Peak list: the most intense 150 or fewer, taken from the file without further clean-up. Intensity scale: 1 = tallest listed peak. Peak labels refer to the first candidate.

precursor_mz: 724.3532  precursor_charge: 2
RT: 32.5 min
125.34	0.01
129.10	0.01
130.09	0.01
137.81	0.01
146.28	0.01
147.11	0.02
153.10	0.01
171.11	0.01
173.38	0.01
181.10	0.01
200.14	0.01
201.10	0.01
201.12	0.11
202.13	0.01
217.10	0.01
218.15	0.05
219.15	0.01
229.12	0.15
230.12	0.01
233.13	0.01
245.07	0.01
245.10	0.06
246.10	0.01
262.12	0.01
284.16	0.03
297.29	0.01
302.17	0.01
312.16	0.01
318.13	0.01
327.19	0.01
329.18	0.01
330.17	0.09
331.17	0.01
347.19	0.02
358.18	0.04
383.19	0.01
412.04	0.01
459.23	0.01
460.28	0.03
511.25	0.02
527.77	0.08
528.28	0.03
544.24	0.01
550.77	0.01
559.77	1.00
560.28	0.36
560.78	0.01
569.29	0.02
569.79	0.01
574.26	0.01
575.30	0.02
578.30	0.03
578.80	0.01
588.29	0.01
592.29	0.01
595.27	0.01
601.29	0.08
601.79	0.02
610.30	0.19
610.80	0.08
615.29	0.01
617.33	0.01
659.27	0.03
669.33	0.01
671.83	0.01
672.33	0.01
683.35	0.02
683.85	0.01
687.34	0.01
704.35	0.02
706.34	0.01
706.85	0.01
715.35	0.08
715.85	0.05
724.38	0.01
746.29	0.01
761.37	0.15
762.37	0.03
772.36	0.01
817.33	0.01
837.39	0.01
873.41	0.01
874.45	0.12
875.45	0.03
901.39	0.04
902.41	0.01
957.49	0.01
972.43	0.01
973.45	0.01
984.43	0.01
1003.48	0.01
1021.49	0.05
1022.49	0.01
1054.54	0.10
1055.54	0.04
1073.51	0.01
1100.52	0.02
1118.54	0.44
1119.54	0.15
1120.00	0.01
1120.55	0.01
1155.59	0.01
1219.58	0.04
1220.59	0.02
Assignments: 147.11: y_1 +K; 218.15: y_2 +A; 347.19: y_3 +E; 460.28: y_4 +I; 575.30: y_5 +D; 704.35: y_6 +Q(deam); 761.37: y_7 +G; 874.45: y_8 +I; 1021.49: y_9 +M(ox); 511.25: y_9^2+; 1118.54: y_10 +P; 559.77: y_10^2+; 1219.58: y_11 +T; 610.30: y_11^2+; 229.12: b_2 +DL; 330.17: b_3 +T; 574.26: b_5 +PM(ox); 687.34: b_6 +I; 873.41: b_8 +GQ(deam); 129.10: y_1-18; 130.09: y_1-17; 200.14: y_2-18; 329.18: y_3-18; 957.49: y_9-64; 1003.48: y_9-18; 1054.54: y_10-64; 1100.52: y_10-18; 527.77: y_10-64^2+; 550.77: y_10-18^2+; 1155.59: y_11-64; 578.30: y_11-64^2+; 601.29: y_11-18^2+; 312.16: b_3-18; 669.33: b_6-18; 201.12: a_2; 302.17: a_3; 715.35: p-18^2+; 171.11: IG internal; 217.10: PM(ox)-28 internal; 245.10: PM(ox) internal; 358.18: PM(ox)I internal; 459.23: LTPM(ox) internal; 659.27: PM(ox)IGQ(deam)D internal; 202.13: a_2 13C; 219.15: y_2 13C; 230.12: b_2 13C; 246.10: PM(ox) internal 13C; 331.17: b_3 13C; 528.28: y_10-64^2+ 13C; 560.28: y_10^2+ 13C; 560.78: y_10^2+ 13C2; 578.80: y_11-64^2+ 13C; 601.79: y_11-18^2+ 13C; 610.80: y_11^2+ 13C; 715.85: p-18^2+ 13C; 762.37: y_7 13C; 875.45: y_8 13C; 1022.49: y_9 13C; 1055.54: y_10-64 13C; 1119.54: y_10 13C; 1120.55: y_10 13C2; 1220.59: y_11 13C
Top hit: DLTPM(ox)IGQ(deam)DIEAK
How sure: 99%
Modifications: oxidation on M5 and deamidation on Q8 | Chemical formula: C61H102N14O24S | Calculated mass: 1446.6912 Da | Intensity explained: 91% | Bond coverage: 11 of 12

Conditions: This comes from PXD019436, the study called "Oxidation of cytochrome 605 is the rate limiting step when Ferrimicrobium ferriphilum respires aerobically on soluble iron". The sample was sourced from Ferrimicrobium acidiphilum DSM 19497. Protein cleavage by trypsin. Acquisition: HCD on Orbitrap Fusion.